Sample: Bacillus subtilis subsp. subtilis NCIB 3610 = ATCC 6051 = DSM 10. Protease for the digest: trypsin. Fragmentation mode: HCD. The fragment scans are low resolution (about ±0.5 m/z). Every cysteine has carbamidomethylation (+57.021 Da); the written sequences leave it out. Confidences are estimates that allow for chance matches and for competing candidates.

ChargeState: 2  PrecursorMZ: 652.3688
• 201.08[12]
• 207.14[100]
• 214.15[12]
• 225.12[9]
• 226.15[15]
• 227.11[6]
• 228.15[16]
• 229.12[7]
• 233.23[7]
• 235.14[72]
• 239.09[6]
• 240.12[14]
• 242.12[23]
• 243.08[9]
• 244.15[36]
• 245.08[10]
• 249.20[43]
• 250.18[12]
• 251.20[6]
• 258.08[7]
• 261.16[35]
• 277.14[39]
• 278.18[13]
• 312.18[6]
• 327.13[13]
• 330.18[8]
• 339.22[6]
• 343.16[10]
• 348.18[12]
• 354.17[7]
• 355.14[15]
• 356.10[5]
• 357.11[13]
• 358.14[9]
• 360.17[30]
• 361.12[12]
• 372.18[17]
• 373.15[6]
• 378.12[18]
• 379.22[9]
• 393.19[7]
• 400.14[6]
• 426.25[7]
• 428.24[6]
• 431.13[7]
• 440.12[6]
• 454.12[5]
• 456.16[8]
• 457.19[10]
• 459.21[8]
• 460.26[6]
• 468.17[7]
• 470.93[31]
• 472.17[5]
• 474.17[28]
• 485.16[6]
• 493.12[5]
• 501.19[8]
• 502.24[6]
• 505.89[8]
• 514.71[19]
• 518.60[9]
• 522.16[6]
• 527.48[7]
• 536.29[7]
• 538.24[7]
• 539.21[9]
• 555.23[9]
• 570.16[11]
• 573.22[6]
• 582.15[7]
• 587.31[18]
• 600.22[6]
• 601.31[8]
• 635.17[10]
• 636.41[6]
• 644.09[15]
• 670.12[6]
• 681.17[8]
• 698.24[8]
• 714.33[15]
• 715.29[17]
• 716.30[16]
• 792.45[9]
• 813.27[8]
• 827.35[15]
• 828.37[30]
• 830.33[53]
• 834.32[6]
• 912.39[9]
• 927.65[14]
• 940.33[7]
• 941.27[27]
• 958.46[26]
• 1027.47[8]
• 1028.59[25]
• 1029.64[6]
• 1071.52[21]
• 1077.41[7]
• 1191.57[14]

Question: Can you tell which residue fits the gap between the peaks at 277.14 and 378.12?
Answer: The gap is 100.98, which matches threonine (T), residue mass 101.05.

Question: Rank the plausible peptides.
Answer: FETVLNVEKPK
Est. probability: 0.99

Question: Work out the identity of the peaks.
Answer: y2-H2O at 226.15 | y2 at 244.15 | a2 at 249.20 | b2 at 277.14 | y3-H2O at 354.17 | b3-H2O at 360.17 | y3 at 372.18 | y3 13C at 373.15 | b3 at 378.12 | b4-H2O at 459.21 | y4 at 501.19 | y6 at 714.33 | y7 at 827.35

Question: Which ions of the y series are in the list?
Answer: y2, y3, y4, y6 and y7.

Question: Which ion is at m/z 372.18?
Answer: m/z 372.18 is y3: the last 3 residues (KPK), charge 1+.